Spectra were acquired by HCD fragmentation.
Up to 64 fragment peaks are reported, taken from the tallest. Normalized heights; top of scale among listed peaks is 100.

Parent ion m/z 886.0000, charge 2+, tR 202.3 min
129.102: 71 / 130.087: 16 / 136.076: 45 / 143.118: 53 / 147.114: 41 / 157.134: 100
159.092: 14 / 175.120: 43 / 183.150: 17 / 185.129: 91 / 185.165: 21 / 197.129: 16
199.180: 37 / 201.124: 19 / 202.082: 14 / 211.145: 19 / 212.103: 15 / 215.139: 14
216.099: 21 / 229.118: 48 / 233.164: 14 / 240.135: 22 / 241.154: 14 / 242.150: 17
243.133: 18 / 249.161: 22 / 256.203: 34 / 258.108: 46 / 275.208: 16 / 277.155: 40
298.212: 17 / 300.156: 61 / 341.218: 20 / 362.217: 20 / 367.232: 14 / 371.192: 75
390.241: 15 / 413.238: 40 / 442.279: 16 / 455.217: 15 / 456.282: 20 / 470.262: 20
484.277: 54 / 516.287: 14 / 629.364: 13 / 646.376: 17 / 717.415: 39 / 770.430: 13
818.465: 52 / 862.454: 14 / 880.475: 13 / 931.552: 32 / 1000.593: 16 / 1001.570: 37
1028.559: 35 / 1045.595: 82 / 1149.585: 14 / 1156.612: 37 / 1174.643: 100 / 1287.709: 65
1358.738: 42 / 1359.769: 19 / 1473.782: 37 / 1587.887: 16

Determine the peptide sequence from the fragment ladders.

Precursor m/z 886.0000, charge 2+, neutral mass 1769.985 Da.

y ladder, starting at 19.018 for water plus a proton, read from the C-terminus:
y1 147.114: +128.096 = K
y2 275.208: +128.094 = K
y 646.376: +371.168 = a stretch that the mass alone does not identify
y 717.415: +71.039 = A
y 818.465: +101.050 = T
y 931.552: +113.087 = L/I
y 1045.595: +114.043 = N
y 1174.643: +129.048 = E
y 1287.709: +113.066 = L/I
y 1358.738: +71.029 = A
y 1473.782: +115.044 = D
Gap from the last y ion to MH+: 297.21 = a stretch that the mass alone does not identify

b series from the N-terminal end, starting value H+ (1.007):
b2 185.129: +184.122 = possibly A + L/I
b3 298.212: +113.083 = L/I
b4 413.238: +115.026 = D
b5 484.277: +71.039 = A

These singly charged ions give only part of the sequence: <184.122>LDALENLTA<371.168>KK. I and L are not distinguished.

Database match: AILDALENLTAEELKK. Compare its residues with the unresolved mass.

184.122 Da is AI, whose residues add up to 184.121.
371.168 Da is EEL, whose residues add up to 371.169.
Calculated mass 1769.977 Da; observed 1769.985 Da.

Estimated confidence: 99%
Interpreted peaks: y1-H2O at 129.10, y1-NH3 at 130.09, y1 at 147.11, a2 at 157.13, b2 at 185.13, LT-H2O internal at 197.13, LD-CO internal at 201.12, LT internal at 215.14, LD internal at 229.12, LE internal at 243.13, y2 at 275.21, b3 at 298.21, LDA internal at 300.16, b4 at 413.24, a5 at 456.28, LENL internal at 470.26, b5 at 484.28, y5 at 646.38, y6 at 717.42, y7 at 818.47, y8 at 931.55, y9-NH3 at 1028.56, y9 at 1045.60, y10-H2O at 1156.61, y10 at 1174.64, y11 at 1287.71, y12 at 1358.74, y13 at 1473.78